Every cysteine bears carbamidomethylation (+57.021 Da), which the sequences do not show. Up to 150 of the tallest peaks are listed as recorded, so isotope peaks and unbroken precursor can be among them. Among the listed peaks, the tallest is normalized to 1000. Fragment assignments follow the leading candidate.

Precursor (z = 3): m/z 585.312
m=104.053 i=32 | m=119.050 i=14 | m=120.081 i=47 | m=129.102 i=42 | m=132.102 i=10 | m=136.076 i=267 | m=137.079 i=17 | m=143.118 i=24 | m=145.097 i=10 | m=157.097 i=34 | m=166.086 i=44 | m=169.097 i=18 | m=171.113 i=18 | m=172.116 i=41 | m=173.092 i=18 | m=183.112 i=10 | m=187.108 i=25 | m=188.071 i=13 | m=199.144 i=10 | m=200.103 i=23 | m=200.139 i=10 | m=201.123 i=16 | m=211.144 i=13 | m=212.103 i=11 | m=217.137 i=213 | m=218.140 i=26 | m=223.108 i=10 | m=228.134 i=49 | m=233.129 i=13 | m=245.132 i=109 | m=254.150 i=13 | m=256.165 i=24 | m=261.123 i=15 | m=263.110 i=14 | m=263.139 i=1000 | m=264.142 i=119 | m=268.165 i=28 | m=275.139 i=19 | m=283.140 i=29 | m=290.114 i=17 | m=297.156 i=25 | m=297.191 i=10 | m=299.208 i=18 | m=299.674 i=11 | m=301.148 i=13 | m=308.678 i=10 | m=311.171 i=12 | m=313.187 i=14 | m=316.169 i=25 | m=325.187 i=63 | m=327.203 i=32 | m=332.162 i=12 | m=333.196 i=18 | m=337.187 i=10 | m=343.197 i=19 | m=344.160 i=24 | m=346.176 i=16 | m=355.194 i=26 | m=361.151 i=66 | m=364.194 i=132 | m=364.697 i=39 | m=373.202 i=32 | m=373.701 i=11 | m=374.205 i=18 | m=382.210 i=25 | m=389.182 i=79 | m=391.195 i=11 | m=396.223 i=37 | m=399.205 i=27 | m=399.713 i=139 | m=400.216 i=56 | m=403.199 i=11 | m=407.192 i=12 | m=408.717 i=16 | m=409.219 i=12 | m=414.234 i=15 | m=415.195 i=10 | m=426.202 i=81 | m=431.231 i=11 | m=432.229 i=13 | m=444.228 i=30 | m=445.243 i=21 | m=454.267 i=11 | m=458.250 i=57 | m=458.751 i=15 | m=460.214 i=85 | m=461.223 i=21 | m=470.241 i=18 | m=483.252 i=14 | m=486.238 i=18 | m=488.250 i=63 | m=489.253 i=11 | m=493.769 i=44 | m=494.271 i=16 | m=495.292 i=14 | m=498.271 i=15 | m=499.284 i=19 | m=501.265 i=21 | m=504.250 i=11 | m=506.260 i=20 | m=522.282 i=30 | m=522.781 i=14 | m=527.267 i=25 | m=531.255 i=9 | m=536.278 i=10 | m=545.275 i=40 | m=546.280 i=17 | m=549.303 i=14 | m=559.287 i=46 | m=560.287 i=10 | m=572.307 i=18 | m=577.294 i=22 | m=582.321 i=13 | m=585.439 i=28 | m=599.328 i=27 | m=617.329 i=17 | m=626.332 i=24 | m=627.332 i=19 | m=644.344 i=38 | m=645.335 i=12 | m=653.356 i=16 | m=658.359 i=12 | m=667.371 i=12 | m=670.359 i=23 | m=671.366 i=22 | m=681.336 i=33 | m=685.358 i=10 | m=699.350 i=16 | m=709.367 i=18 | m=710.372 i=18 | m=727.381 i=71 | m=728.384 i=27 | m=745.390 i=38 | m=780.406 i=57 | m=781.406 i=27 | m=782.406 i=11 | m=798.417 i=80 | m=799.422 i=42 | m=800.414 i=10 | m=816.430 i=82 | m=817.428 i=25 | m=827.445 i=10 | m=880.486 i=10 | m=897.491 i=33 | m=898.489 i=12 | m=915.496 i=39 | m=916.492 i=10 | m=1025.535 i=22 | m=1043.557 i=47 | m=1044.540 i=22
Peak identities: [(166.086, "y1 +F"), (263.139, "y2 +P"), (426.202, "y3 +Y"), (245.132, "b2 +MI"), (316.169, "b3 +A"), (444.228, "b4 +Q"), (545.275, "b5 +T"), (644.344, "b6 +V"), (745.390, "b7 +T"), (816.430, "b8 +A"), (915.496, "b9 +V"), (1043.557, "b11 +AG"), (527.267, "b5-H2O"), (626.332, "b6-H2O"), (727.381, "b7-H2O"), (798.417, "b8-H2O"), (897.491, "b9-H2O"), (217.137, "a2"), (129.102, "int(GV-CO)"), (143.118, "int(AV-CO)"), (145.097, "int(TA-CO)"), (157.097, "int(GV)"), (169.097, "int(VS-H2O)"), (171.113, "int(AV)"), (173.092, "int(TA)"), (183.112, "int(TV-H2O)"), (187.108, "int(VS)"), (199.144, "int(VV)"), (200.103, "int(AQ)"), (201.123, "int(TV)"), (228.134, "int(VAG)"), (233.129, "int(YP-CO)"), (256.165, "int(GVV)"), (261.123, "int(YP)"), (313.187, "int(IAQ)"), (327.203, "int(VAGV)"), (343.197, "int(TAVA)"), (400.216, "int(AQTV)"), (414.234, "int(IAQT)"), (104.053, "immonium M"), (120.081, "immonium F"), (136.076, "immonium Y"), (137.079, "immonium Y isotope"), (218.140, "a2 isotope"), (264.142, "y2 isotope"), (546.280, "b5 isotope"), (627.332, "b6-H2O isotope"), (728.384, "b7-H2O isotope"), (799.422, "b8-H2O isotope"), (817.428, "b8 isotope"), (898.489, "b9-H2O isotope"), (916.492, "b9 isotope")]
Possible sequences: {"MIAQTVTAVAGVVSYPF": 0.99}
PTMs: none
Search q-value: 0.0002
Protein match: ADP/ATP translocase 3 (SLC25A6, P12236)
Location: 215-231
Neutral mass: 1752.914 Da

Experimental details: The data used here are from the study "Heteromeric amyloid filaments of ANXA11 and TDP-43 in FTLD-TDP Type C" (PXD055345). Species of origin: Homo sapiens. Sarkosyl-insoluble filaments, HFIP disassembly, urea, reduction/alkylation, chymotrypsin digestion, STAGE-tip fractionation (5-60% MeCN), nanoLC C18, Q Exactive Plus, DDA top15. Recorded for this sample: material: prefrontal cortex, sarkosyl-insoluble filament extract; clinical group: FTLD-TDP type C; extract: sarkosyl-insoluble, chymotrypsin digest; fraction: 3. Digest: chymotrypsin. The instrument was Q Exactive Plus, and the fragmentation method was HCD.